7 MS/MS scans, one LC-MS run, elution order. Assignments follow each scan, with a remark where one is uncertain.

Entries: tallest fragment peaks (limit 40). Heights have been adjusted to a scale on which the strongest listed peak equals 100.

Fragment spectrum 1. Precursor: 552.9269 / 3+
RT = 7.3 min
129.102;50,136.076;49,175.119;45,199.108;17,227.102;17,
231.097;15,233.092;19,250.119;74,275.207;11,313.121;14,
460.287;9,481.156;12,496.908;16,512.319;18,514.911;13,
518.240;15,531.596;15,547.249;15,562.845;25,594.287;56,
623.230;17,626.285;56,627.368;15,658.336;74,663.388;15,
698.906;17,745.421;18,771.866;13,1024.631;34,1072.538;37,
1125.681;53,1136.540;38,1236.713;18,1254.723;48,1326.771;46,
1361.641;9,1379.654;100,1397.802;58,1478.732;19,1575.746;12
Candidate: NYKDEM[+15.9949]DREATIR
Estimated confidence: firm
Organism: Sordaria macrospora
Order not shown by the fragments: E5-D7, R8-E9, A10-I12
Fragment matches:
  136.076 imm. Y
  175.119 y(1)+
  250.119 a(2)+
  460.287 y(4)+
  514.911 y(12)+++
  531.596 prec-CH4SO+++
  547.249 prec-NH3+++
  594.287 y(10)-CH4SO++
  626.285 y(10)++
  745.421 y(6)+
  771.866 y(12)++
  1072.538 y(9)-CH4SO+
  1136.540 y(9)+
  1361.641 y(11)-H2O+
  1379.654 y(11)+
  1478.732 y(12)-CH4SO+

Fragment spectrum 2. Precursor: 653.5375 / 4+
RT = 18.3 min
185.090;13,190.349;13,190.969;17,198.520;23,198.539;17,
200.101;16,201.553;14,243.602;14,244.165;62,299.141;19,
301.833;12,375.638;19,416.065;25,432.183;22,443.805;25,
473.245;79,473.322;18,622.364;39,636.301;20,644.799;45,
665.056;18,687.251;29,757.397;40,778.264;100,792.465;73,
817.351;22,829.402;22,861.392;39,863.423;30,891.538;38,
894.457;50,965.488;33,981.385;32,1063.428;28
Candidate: GMHEC[+57.0215]YLPSESM[+15.9949]AHAHGGVAPSNR
Estimated confidence: tentative
Fragment matches:
  473.245 y(4)+
  757.397 y(8)+
  778.264 b(6)+
  894.457 y(9)+
  965.488 y(10)+

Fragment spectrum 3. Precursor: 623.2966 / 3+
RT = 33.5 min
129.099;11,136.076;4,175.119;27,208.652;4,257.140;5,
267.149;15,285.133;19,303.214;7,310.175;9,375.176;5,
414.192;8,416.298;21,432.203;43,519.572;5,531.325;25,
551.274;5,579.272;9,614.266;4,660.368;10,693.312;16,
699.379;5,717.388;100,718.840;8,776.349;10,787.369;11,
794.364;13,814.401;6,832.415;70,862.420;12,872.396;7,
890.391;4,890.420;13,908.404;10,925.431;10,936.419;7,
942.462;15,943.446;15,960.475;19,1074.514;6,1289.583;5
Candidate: FFHFNTNQDGEDLKR
Estimated confidence: firm
Organism: Sordaria macrospora
Order not shown by the fragments: none
Fragment matches:
  175.119 y(1)+
  208.652 y(3)++
  257.140 internal FH-CO
  267.149 a(2)+
  285.133 internal FH
  303.214 y(2)+
  414.192 b(3)-H2O+
  416.298 y(3)+
  432.203 b(3)+
  531.325 y(4)+
  551.274 a(4)+
  579.272 b(4)+
  660.368 y(5)+
  693.312 b(5)+
  699.379 y(6)-H2O+
  717.388 y(6)+
  718.840 y(12)++
  776.349 b(6)-H2O+
  787.369 y(13)++
  794.364 b(6)+
  814.401 y(7)-H2O+
  832.415 y(7)+
  890.391 b(7)-H2O+
  908.404 b(7)+
  942.462 y(8)-H2O+
  943.446 y(8)-NH3+
  960.475 y(8)+
  1074.514 y(9)+

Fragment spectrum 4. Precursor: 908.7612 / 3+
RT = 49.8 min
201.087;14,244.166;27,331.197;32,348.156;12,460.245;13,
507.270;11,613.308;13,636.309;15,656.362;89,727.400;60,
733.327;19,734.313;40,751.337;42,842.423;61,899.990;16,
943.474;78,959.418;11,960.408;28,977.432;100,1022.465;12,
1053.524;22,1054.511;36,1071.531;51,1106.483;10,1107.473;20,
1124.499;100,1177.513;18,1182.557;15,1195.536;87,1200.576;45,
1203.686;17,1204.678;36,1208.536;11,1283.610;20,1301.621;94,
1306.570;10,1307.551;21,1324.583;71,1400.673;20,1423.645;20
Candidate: QGHAIEDPEFAEVTEQTDAPVESPK
Estimated confidence: firm
Organism: Sordaria macrospora
Order not shown by the fragments: Q1-I5, P8-E9, P20-V21, P24-K25
Fragment matches:
  201.087 internal AE
  244.166 y(2)+
  331.197 y(3)+
  348.156 internal EFA
  460.245 y(4)+
  507.270 b(5)+
  636.309 b(6)+
  656.362 y(6)+
  727.400 y(7)+
  733.327 b(7)-H2O+
  734.313 b(7)-NH3+
  751.337 b(7)+
  842.423 y(8)+
  943.474 y(9)+
  959.418 b(9)-H2O+
  960.408 b(9)-NH3+
  977.432 b(9)+
  1053.524 y(10)-H2O+
  1054.511 y(10)-NH3+
  1071.531 y(10)+
  1106.483 b(10)-H2O+
  1107.473 b(10)-NH3+
  1124.499 b(10)+
  1182.557 y(11)-H2O+
  1195.536 b(11)+
  1200.576 y(11)+
  1283.610 y(12)-H2O+
  1301.621 y(12)+
  1306.570 b(12)-H2O+
  1307.551 b(12)-NH3+
  1324.583 b(12)+
  1423.645 b(13)+

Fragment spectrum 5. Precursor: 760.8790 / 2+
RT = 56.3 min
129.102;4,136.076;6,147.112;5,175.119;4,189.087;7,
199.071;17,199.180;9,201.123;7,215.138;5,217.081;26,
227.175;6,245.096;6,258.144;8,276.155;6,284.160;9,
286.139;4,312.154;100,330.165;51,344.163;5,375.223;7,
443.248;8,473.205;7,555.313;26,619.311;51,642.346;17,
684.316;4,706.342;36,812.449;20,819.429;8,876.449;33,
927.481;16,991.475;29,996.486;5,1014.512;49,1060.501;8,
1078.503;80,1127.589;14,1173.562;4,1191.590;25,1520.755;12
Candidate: DTLLSDGLSPM[+15.9949]VEK
Estimated confidence: firm
Organism: Sordaria macrospora
Order not shown by the fragments: D1-T2, P10-M11
Fragment matches:
  129.102 y(1)-H2O+
  147.112 y(1)+
  189.087 a(2)+
  199.071 b(2)-H2O+
  199.180 internal LL-CO
  201.123 internal LS
  215.138 internal TL
  217.081 b(2)+
  227.175 internal LL
  245.096 internal PM[+15.9949]
  258.144 y(2)-H2O+
  276.155 y(2)+
  286.139 internal DGL
  312.154 b(3)-H2O+
  330.165 b(3)+
  344.163 internal PM[+15.9949]V
  375.223 y(3)+
  443.248 b(4)+
  473.205 internal PM[+15.9949]VE
  555.313 y(5)-CH4SO+
  619.311 y(5)+
  642.346 y(6)-CH4SO+
  684.316 b(7)-H2O+
  706.342 y(6)+
  812.449 y(8)-CH4SO+
  819.429 y(7)+
  876.449 y(8)+
  927.481 y(9)-CH4SO+
  991.475 y(9)+
  1014.512 y(10)-CH4SO+
  1060.501 y(10)-H2O+
  1078.503 y(10)+
  1127.589 y(11)-CH4SO+
  1191.590 y(11)+
  1520.755 prec+

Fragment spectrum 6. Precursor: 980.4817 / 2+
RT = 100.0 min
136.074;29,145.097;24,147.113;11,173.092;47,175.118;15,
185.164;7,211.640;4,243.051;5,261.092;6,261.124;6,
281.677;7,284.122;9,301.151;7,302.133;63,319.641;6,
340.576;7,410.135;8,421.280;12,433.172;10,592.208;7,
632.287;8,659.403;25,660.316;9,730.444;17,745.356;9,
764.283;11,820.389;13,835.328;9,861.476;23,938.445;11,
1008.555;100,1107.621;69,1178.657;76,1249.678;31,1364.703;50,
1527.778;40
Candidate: TAEMYDAAVFMASAAALVK
Estimated confidence: firm
Organism: Sordaria macrospora
Order not shown by the fragments: T1-A2, S13-V18
Fragment matches:
  136.074 imm. Y
  145.097 a(2)+
  147.113 y(1)+
  173.092 b(2)+
  284.122 b(3)-H2O+
  301.151 internal ASAA
  302.133 b(3)+
  410.135 internal MYD
  433.172 b(4)+
  659.403 y(7)+
  730.444 y(8)+
  764.283 b(7)-H2O+
  835.328 b(8)-H2O+
  861.476 y(9)+
  1008.555 y(10)+
  1107.621 y(11)+
  1178.657 y(12)+
  1249.678 y(13)+
  1364.703 y(14)+
  1527.778 y(15)+

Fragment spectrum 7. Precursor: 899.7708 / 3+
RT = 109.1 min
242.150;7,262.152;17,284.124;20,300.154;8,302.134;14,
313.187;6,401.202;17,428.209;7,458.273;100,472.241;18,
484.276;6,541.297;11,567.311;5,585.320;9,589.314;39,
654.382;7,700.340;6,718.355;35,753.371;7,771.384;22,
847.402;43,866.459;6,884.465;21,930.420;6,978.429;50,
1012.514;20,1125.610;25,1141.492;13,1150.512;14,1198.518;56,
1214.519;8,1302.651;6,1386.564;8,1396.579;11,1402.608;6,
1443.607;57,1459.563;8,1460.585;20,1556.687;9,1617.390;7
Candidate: ATEVALDAIQILGGM[+15.9949]GYMEEMPVSR
Estimated confidence: firm
Organism: Sordaria macrospora
Order not shown by the fragments: A1-E3, L12-M15, P22-V23, S24-R25
Fragment matches:
  242.150 internal IQ
  262.152 y(2)+
  284.124 b(3)-H2O+
  300.154 internal EVA
  302.134 b(3)+
  313.187 internal AIQ
  401.202 b(4)+
  428.209 internal DAIQ
  458.273 y(4)+
  472.241 b(5)+
  567.311 b(6)-H2O+
  585.320 b(6)+
  589.314 y(5)+
  700.340 b(7)+
  718.355 y(6)+
  753.371 b(8)-H2O+
  771.384 b(8)+
  847.402 y(7)+
  866.459 b(9)-H2O+
  884.465 b(9)+
  978.429 y(8)+
  1012.514 b(10)+
  1125.610 b(11)+
  1141.492 y(9)+
  1198.518 y(10)+

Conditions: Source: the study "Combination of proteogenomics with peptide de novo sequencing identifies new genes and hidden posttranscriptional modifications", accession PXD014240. The analysed material came from Sordaria macrospora. Conditions of this sample: strain: R19027 (wild type); genotype: wild type; genome: PRJNA391581; material: mycelium; time: 7 days; medium: BMM liquid medium; method: trypsin digestion, pH 8. The digestion used trypsin.